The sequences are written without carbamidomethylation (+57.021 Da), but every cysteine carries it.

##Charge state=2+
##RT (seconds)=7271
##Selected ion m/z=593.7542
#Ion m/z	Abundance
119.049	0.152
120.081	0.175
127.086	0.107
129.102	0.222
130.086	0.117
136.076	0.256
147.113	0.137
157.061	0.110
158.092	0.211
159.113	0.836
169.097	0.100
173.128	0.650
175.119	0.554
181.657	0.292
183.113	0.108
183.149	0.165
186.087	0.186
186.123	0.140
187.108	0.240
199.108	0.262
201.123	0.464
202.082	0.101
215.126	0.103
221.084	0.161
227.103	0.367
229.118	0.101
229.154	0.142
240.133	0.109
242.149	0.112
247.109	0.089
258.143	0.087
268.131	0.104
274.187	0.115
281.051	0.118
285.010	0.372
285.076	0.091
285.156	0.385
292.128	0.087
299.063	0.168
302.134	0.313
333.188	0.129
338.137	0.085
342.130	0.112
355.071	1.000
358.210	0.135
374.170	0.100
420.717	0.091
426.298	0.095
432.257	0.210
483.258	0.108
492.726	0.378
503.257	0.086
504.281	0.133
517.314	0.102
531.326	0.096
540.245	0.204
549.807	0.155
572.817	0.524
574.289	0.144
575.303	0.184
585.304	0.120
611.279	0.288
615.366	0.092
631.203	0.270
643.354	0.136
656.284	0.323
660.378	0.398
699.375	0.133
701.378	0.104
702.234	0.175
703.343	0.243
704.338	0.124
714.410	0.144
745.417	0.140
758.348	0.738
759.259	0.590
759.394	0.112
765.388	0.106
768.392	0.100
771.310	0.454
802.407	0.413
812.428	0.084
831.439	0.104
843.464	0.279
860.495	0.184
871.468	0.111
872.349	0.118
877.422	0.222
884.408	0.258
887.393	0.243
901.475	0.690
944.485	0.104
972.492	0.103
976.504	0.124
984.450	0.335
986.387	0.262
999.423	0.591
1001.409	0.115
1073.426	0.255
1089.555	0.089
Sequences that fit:
* SDPEFAYSDR, almost certain
PTMs: none
Elemental formula: C51H71N13O20
Intensity explained: 15%
Organism: Mycobacterium tuberculosis
Ion assignments: Imm-F = 120.081, Imm-Y = 136.076, y1-NH3 = 158.092, y1 = 175.119, y8^2+ = 492.726, y4 = 540.245, y5 = 611.279, y6 = 758.348, y7 = 887.393, y8 = 984.450
Probably mixed in: SVDIDGCTYR [z=2] - b2 = 187.108, b3 = 302.134, y5 = 656.284, y6 = 771.310, y8 = 999.423

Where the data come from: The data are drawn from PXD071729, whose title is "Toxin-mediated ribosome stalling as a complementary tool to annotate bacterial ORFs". Sample: Mycobacterium tuberculosis H37Rv. Protease: trypsin. Mass spectrometer: Orbitrap Eclipse.